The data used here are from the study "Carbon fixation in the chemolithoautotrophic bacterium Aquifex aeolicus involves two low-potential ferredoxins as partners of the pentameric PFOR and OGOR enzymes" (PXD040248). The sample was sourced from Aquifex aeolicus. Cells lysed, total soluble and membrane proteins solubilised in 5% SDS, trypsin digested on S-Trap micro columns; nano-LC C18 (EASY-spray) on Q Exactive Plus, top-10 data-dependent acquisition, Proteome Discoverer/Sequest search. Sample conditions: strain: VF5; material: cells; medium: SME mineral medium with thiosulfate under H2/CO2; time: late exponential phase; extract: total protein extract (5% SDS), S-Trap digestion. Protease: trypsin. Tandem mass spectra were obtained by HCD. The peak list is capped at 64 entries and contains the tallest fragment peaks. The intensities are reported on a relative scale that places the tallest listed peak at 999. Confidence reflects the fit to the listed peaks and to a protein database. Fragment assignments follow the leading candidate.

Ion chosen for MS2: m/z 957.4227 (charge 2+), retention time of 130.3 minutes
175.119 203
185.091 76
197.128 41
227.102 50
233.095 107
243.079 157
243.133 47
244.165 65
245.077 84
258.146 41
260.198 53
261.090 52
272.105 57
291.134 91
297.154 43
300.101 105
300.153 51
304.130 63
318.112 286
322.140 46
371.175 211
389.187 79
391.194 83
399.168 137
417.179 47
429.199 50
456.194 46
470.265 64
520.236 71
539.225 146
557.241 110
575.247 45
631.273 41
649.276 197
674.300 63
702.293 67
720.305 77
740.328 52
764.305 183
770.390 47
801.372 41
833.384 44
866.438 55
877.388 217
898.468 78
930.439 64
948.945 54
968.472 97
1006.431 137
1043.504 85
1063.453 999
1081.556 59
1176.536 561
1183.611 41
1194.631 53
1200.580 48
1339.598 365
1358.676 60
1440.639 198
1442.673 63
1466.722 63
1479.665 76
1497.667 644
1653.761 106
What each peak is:
y1 +R 175.12
y3 +TD 391.19
y4 +E 520.24
y5 +E 649.28
y6 +D 764.31
y7 +L 877.39
y8 +E 1006.43
y9 +G 1063.45
y10 +L 1176.54
y11 +Y 1339.60
y12 +T 1440.64
y13 +G 1497.67
y15 +GV 1653.76
b2 +EM 261.09
b3 +G 318.11
b4 +V 417.18
b6 +GT 575.25
y5-H2O 631.27
y13-H2O 1479.67
y13-H2O(2+) 740.33
b2-H2O 243.08
b3-H2O 300.10
b4-H2O 399.17
b5-H2O 456.19
b6-H2O 557.24
b7-H2O 720.31
b8-H2O 833.38
a2 233.10
a4 389.19
int EL 243.13
int DE 245.08
int VGT 258.15
int LGE 300.15
int GTY-H2O 304.13
int GTY 322.14
First choice: EMGVGTYLGELDEETDR
Reliability: 0.99
Modifications: none | Monoisotopic mass: 1912.8360 Da | Matched intensity: 74% | Cleavages seen: 14 of 16 | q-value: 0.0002 | Species: Aquifex aeolicus | Stretches of unproven order: E1-M2, T15-D16